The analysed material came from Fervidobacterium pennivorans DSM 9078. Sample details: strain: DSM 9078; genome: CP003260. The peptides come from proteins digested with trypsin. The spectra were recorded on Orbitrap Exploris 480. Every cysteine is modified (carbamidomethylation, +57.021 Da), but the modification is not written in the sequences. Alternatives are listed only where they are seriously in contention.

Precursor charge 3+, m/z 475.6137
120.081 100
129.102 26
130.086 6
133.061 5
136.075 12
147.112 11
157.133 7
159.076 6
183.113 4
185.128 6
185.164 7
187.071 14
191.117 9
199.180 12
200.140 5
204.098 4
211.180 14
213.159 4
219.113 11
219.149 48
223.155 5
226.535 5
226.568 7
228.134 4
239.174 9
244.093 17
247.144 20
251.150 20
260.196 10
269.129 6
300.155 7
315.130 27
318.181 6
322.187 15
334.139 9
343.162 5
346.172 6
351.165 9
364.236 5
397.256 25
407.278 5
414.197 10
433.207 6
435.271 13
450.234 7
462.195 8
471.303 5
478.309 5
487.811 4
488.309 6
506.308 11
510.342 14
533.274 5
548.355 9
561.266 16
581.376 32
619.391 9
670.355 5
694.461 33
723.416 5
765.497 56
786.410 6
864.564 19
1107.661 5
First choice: VFADQVALALHLK, probability 0.99
Chemical formula: C67H109N17O17; Precursor mass error: +0.4 ppm; Share of listed intensity explained: 77%; Bond coverage: 11 of 12; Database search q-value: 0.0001; Protein: Hydrolase, TatD family (Ferpe_1003, H9UC69); Protein positions: 120-132; Measured neutral mass: 1423.819 Da; Stretches of unproven order: V1-F2
Peak labels: {"Imm-F": 120.081, "y1-H2O": 129.102, "y1-NH3": 130.086, "y1": 147.112, "int AL-CO": 157.133, "int AD-CO": 159.076, "int AL": 185.128, "int AD": 187.071, "int FA-CO": 191.117, "int QV-CO": 200.140, "int FA": 219.113, "a2": 219.149, "int LH-CO": 223.155, "int QV": 228.134, "int DQ": 244.093, "b2": 247.144, "int LH": 251.150, "y2": 260.196, "int ADQ": 315.130, "b3": 318.181, "int ALH": 322.187, "int FAD": 334.139, "int DQV": 343.162, "int LHL": 364.236, "y3": 397.256, "int ADQV": 414.197, "b4": 433.207, "int LALH": 435.271, "int FADQ": 462.195, "y4": 510.342, "a5": 533.274, "b5": 561.266, "y5": 581.376, "y6": 694.461, "y7": 765.497, "y8": 864.564, "y10": 1107.661}